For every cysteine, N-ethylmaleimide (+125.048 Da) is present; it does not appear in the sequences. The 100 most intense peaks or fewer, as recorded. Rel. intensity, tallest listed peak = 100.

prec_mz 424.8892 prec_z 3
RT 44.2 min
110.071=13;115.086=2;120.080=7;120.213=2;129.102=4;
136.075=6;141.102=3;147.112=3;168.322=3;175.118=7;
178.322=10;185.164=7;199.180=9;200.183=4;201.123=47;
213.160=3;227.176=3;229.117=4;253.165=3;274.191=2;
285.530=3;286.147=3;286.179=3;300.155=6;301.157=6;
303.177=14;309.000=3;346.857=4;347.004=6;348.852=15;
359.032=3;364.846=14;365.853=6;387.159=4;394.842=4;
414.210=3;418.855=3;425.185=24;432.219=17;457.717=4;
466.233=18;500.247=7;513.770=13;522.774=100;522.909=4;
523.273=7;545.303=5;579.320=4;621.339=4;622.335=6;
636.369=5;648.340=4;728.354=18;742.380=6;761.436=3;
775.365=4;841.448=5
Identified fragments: 175.118 is y1; 303.177 is y2; 432.219 is y3; 545.303 is y4; 775.365 is y6; 466.233 is y7²⁺; 522.774 is y8²⁺; 348.852 is y8³⁺; 579.320 is y9²⁺; 229.117 is b2; 728.354 is b6; 841.448 is b7; 286.147 is y2-NH3; 414.210 is y3-H2O; 457.717 is y7-NH3²⁺; 513.770 is y8-H2O²⁺; 201.123 is a2; 199.180 is internal-LI-CO; 227.176 is internal-LI; 387.159 is internal-RDD; 500.247 is internal-IRDD; 523.273 is y8²⁺ isotope
ID: DLIRDDLEQR (confidence 0.99)
Elemental formula: C52H89N17O20; Calculated mass: 1271.6470 Da; Precursor mass error: -0.9 ppm; Share of listed intensity explained: 63%; Bond coverage: 8 of 9; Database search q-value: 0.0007; Observed mass: 1271.646 Da; Order not shown by the fragments: none

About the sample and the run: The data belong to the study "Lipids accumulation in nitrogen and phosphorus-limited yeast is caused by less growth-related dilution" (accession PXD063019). The study's record names Yarrowia lipolytica and Rhodotorula toruloides. Recorded for this sample: strain: IFO0880; material: cells; method: label-free data-dependent acquisition, Orbitrap Fusion Lumos. Proteins were proteolysed with trypsin. The spectra were recorded with HCD fragmentation.